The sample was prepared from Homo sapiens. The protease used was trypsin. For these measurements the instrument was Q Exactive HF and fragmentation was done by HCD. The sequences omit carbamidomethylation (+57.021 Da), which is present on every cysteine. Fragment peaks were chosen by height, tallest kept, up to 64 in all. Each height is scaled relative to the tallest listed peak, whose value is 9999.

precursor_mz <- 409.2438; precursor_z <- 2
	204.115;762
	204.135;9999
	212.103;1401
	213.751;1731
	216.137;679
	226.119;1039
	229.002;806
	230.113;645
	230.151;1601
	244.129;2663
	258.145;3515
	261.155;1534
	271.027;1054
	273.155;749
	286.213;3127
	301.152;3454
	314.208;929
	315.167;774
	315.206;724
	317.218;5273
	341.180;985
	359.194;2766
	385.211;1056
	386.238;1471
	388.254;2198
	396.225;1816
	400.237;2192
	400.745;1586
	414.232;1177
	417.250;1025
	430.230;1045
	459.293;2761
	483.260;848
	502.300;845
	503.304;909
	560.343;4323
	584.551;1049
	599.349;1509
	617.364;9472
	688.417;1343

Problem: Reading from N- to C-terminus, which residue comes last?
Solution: K (lysine).

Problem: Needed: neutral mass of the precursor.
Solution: Evaluating 2 × (m/z − 1.00728) gives 816.473 Da.

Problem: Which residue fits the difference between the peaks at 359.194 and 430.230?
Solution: Gap 71.036: alanine (A), residue mass 71.037.

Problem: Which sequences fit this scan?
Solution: {"K[Lactyl]GTAALGK": "90%"}

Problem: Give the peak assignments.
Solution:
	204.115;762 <unknown>
	204.135;9999 <y2>
	212.103;1401 <int(GTA-H2O)>
	213.751;1731 <unknown>
	216.137;679 <unknown>
	226.119;1039 <int(TAA-H2O)>
	229.002;806 <unknown>
	230.113;645 <int(GTA)>
	230.151;1601 <y5++>
	244.129;2663 <int(TAA)>
	258.145;3515 <b2>
	261.155;1534 <unknown>
	271.027;1054 <unknown>
	273.155;749 <unknown>
	286.213;3127 <unknown>
	301.152;3454 <int(GTAA)>
	314.208;929 <unknown>
	315.167;774 <unknown>
	315.206;724 <unknown>
	317.218;5273 <y3>
	341.180;985 <b3-H2O>
	359.194;2766 <b3>
	385.211;1056 <unknown>
	386.238;1471 <unknown>
	388.254;2198 <y4>
	396.225;1816 <unknown>
	400.237;2192 <precursor-H2O++>
	400.745;1586 <unknown>
	414.232;1177 <unknown>
	417.250;1025 <unknown>
	430.230;1045 <b4>
	459.293;2761 <y5>
	483.260;848 <b5-H2O>
	502.300;845 <unknown>
	503.304;909 <unknown>
	560.343;4323 <y6>
	584.551;1049 <unknown>
	599.349;1509 <y7-H2O>
	617.364;9472 <y7>
	688.417;1343 <unknown>

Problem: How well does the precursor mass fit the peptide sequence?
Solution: From the calculated m/z, 409.2425, an error of +3.1 ppm follows.

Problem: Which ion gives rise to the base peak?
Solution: The ion y2 gives the peak at m/z 204.135; it corresponds to the last 2 residues (GK), charge 1+.

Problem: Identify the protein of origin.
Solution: DNA polymerase delta subunit 3 (POLD3, Q15054), residues 445 to 452.

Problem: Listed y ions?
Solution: y2, y3, y4, y5, y6 and y7.